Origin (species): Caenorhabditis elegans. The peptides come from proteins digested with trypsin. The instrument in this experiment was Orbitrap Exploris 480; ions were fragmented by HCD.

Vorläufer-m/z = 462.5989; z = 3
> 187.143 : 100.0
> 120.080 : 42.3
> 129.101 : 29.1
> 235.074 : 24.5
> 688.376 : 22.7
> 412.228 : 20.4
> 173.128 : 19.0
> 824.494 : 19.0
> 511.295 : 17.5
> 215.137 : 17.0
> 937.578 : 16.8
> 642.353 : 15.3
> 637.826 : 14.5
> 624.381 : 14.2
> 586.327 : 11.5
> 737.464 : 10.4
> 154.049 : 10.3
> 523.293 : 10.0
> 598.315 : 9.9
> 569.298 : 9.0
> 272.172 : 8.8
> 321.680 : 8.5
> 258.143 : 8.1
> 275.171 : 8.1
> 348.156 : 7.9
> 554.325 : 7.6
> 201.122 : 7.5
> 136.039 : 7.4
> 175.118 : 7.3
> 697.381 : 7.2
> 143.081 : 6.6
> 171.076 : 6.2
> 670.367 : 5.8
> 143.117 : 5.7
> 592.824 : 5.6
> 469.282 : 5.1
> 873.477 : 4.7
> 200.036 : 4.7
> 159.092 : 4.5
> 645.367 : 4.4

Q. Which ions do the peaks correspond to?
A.
ion	m/z
y(2)	275.17
y(3)	412.23
y(4)	511.30
y(5)	624.38
y(6)	737.46
y(7)	824.49
y(8)	937.58
y(10)(2+)	586.33
b(2)	215.14
y(1)-18	129.10
y(2)-17	258.14
y(10)-64(2+)	554.33
a(2)	187.14
internal-LS-28	173.13
internal-LS	201.12
internal-SM[+15.9949]	235.07
internal-LSM[+15.9949]	348.16

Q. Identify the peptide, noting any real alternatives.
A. TLSM[+15.9949]LSLIVHQK
Match confidence: almost certain, 99%